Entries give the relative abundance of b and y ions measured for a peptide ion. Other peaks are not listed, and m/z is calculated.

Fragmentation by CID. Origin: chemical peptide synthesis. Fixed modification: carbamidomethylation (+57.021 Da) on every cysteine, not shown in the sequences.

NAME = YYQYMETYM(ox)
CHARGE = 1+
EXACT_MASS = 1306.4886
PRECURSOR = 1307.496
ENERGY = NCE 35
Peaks
430.164	3 = y3
455.193	10 = b3
559.207	7 = y4
618.256	18 = b4
690.247	16 = y5
749.296	21 = b5
853.311	19 = y6
878.339	48 = b6
979.387	64 = b7
981.369	19 = y7
1142.450	100 = b8

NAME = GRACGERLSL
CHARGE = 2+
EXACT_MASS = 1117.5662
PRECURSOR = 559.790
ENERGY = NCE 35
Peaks
214.130	14 = b2
219.134	14 = y2
285.167	7 = b3
394.185	100 = b7²⁺
445.198	14 = b4
450.727	21 = b8²⁺
488.319	57 = y4
494.243	64 = b9²⁺
502.219	14 = b5
617.362	7 = y5
631.262	57 = b6
674.383	43 = y6
834.414	36 = y7
905.451	71 = y8

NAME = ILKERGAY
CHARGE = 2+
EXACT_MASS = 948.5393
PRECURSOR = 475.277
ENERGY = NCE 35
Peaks
182.081	5 = y1
227.175	18 = b2
242.660	3 = b4²⁺
349.221	1 = b6²⁺
355.270	3 = b3
362.193	93 = y6²⁺
384.740	10 = b7²⁺
418.735	67 = y7²⁺
466.241	51 = y4
484.313	5 = b4
595.283	43 = y5
640.414	4 = b5
723.378	100 = y6
768.473	5 = b7
836.462	12 = y7

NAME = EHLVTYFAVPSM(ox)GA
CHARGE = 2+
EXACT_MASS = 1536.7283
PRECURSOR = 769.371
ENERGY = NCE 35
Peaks
294.112	3 = y3
381.144	2 = y4
478.197	82 = y5
479.261	14 = b4
577.265	9 = y6
580.309	2 = b5
622.819	2 = b11²⁺
648.302	4 = y7
696.337	3 = b12²⁺
724.848	4 = b13²⁺
743.372	4 = b6
795.371	4 = y8
890.441	5 = b7
958.434	2 = y9
961.478	9 = b8
1059.482	2 = y10
1060.546	100 = b9